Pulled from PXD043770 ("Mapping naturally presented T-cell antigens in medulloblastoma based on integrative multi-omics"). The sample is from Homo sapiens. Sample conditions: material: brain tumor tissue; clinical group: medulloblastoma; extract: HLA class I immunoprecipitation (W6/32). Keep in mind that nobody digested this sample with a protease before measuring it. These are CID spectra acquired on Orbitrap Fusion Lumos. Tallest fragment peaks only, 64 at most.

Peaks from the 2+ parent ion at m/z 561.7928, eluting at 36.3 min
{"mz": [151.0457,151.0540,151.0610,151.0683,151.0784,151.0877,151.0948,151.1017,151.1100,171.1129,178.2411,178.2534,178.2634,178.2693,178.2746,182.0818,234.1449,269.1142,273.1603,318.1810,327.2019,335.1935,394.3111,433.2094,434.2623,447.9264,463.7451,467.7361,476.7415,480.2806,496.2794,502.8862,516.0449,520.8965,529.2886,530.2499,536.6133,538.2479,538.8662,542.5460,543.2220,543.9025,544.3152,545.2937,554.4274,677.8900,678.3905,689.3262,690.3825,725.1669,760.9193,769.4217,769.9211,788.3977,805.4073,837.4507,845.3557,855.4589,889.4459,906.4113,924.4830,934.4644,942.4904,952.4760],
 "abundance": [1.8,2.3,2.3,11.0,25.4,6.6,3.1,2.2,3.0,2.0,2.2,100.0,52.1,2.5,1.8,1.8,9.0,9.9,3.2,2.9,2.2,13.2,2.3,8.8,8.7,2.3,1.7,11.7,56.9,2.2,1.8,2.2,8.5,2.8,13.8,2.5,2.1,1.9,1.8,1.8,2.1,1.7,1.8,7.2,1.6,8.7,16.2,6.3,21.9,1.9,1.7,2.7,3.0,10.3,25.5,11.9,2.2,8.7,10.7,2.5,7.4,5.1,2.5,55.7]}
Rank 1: AVFDGAQVTSK
Confidence in the match: 99%
Molecular formula: C49H79N13O17 | Theoretical neutral mass: 1121.5717 Da | Precursor error: -0.6 ppm | Explained intensity: 42% | From protein: Tumor protein p53-inducible protein 11 (TP53I11, O14683) | Position in protein: 90-100 | Measured neutral mass: 1121.571 Da | Order taken from the database: A1-V2, G5-Q7, S10-K11
Identified fragments: 171.1129 is b2+ | 234.1449 is y2+ | 318.1810 is b3+ | 335.1935 is y3+ | 433.2094 is b4+ | 434.2623 is y4+ | 467.7361 is y9-H2O++ | 476.7415 is y9++ | 544.3152 is y5-H2O+ | 545.2937 is y5-NH3+ | 689.3262 is b7+ | 690.3825 is y7+ | 788.3977 is b8+ | 805.4073 is y8+ | 889.4459 is b9+ | 934.4644 is y9-H2O+ | 952.4760 is y9+